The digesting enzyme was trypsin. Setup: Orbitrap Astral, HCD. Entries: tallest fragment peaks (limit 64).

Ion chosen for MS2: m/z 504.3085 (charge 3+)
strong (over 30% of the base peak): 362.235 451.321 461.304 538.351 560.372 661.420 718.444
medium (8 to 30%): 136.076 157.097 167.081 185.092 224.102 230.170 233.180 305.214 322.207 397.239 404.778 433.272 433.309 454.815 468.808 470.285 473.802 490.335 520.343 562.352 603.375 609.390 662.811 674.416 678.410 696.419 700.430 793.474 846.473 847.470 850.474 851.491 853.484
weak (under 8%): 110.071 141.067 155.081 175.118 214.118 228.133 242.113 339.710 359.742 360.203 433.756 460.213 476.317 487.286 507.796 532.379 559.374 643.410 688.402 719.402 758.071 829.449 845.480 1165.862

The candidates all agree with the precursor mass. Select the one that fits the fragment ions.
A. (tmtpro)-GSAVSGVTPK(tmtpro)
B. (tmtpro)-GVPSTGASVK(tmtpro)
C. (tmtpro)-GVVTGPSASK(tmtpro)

Which one? C, (tmtpro)-GVVTGPSASK(tmtpro). Looking at matched b and y ions, we get 2 for A, 3 for B and 11 for C.

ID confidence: firm, 99%
Assignments: int GP at 155.08, int PS-CO at 157.10, int PS-H2O at 167.08, int PS at 185.09, int GPS-H2O at 224.10, int GPS at 242.11, intact tag at 305.21, y4-H2O++ at 339.71, b1 at 362.24, y5++ at 397.24, a2 at 433.31, y1 at 451.32, b2 at 461.30, y2-H2O at 520.34, a3 at 532.38, y2 at 538.35, b3 at 560.37, y3 at 609.39, b4-H2O at 643.41, b4 at 661.42, y4-H2O at 678.41, y4 at 696.42, b5-H2O at 700.43, b5 at 718.44, y5 at 793.47